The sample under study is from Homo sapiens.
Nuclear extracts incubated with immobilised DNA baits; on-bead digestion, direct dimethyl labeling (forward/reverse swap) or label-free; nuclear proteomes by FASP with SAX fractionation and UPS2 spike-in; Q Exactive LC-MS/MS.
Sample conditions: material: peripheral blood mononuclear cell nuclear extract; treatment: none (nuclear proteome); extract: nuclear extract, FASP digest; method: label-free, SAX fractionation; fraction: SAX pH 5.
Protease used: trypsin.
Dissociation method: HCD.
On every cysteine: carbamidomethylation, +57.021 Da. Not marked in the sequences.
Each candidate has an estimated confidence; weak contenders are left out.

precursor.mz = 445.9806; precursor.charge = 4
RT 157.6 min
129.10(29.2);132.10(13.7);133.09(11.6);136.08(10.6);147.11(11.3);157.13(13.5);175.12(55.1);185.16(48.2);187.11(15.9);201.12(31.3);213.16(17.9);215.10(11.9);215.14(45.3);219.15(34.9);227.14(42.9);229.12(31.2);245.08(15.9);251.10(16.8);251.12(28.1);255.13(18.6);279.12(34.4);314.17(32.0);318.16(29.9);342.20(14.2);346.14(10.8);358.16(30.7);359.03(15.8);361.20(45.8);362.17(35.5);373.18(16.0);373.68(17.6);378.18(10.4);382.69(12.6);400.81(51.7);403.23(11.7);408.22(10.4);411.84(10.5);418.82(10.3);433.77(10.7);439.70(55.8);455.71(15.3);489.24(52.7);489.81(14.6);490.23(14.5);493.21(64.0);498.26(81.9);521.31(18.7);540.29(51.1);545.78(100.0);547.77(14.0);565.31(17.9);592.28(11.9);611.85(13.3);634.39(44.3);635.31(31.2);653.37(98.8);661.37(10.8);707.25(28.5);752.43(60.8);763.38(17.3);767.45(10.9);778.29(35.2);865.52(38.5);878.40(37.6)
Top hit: MFVDVVLVDQHHWR
Posterior probability: 0.99
Alternative assignments: nothing close
Molecular formula: C82H121N23O20S
Theoretical neutral mass: 1779.8879 Da
Intensity explained: 41%
Cleavages seen: 12 of 13
Protein: T-box transcription factor TBX21 (TBX21, Q9UL17)
Residues: 185-198
Organism: Homo sapiens
Residues the ladder does not order: M1-F2
Annotated peaks:
129.10(29.2) (?);132.10(13.7) (?);133.09(11.6) (?);136.08(10.6) (?);147.11(11.3) (?);157.13(13.5) (?);175.12(55.1) (y1);185.16(48.2) (?);187.11(15.9) (?);201.12(31.3) (?);213.16(17.9) (?);215.10(11.9) (?);215.14(45.3) (?);219.15(34.9) (?);227.14(42.9) (?);229.12(31.2) (?);245.08(15.9) (?);251.10(16.8) (?);251.12(28.1) (a2);255.13(18.6) (y5^3+);279.12(34.4) (b2);314.17(32.0) (internal VDV);318.16(29.9) (y4^2+);342.20(14.2) (?);346.14(10.8) (?);358.16(30.7) (?);359.03(15.8) (?);361.20(45.8) (y2);362.17(35.5) (internal FVD);373.18(16.0) (?);373.68(17.6) (y5-NH3^2+);378.18(10.4) (b3);382.69(12.6) (?);400.81(51.7) (?);403.23(11.7) (?);408.22(10.4) (?);411.84(10.5) (?);418.82(10.3) (?);433.77(10.7) (?);439.70(55.8) (y6^2+);455.71(15.3) (?);489.24(52.7) (y7^2+);489.81(14.6) (?);490.23(14.5) (?);493.21(64.0) (b4);498.26(81.9) (y3);521.31(18.7) (?);540.29(51.1) (?);545.78(100.0) (y8^2+);547.77(14.0) (?);565.31(17.9) (?);592.28(11.9) (b5);611.85(13.3) (?);634.39(44.3) (?);635.31(31.2) (y4);653.37(98.8) (?);661.37(10.8) (?);707.25(28.5) (?);752.43(60.8) (?);763.38(17.3) (y5);767.45(10.9) (?);778.29(35.2) (?);865.52(38.5) (?);878.40(37.6) (y6)